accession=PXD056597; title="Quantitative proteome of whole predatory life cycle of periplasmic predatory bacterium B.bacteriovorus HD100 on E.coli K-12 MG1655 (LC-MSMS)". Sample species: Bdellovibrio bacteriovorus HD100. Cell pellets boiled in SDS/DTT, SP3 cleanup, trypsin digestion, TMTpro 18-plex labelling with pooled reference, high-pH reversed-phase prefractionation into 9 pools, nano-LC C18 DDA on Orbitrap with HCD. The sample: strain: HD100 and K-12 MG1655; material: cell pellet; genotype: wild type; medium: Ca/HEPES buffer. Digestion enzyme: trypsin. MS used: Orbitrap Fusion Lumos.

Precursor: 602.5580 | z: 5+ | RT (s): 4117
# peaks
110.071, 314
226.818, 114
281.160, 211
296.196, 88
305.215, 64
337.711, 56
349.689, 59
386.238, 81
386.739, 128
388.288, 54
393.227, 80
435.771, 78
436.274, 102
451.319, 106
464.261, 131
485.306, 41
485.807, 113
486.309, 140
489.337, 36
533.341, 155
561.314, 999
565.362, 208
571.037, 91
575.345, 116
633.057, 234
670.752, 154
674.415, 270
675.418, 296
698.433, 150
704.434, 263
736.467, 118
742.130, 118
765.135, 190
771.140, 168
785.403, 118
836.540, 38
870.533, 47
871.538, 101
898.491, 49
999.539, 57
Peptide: [+304.2071]-LK[+304.2071]EGEK[+304.2071]IEGLTLSHPAFAR
Posterior probability: 0.99
Modifications: a TMTpro tag on the N-terminus, a TMTpro tag on K2 and a TMTpro tag on K6 | Molecular formula: C118[13C]21H229N29[15N]6O37 | Calculated mass: 3007.7640 Da | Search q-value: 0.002 | Precursor neutral mass: 3007.754 Da
Assignments:
393.227 y3+ +FAR
464.261 y4+ +A
561.314 y5+ +P
281.160 y5++
349.689 y6++ +H
785.403 y7+ +S
898.491 y8+ +L
999.539 y9+ +T
533.341 b6+++
571.037 b7+++ +I
633.057 b9+++ +EG
670.752 b10+++ +L
704.434 b11+++ +T
742.130 b12+++ +L
771.140 b13+++ +S
110.071 imm(H)
305.215 whole tag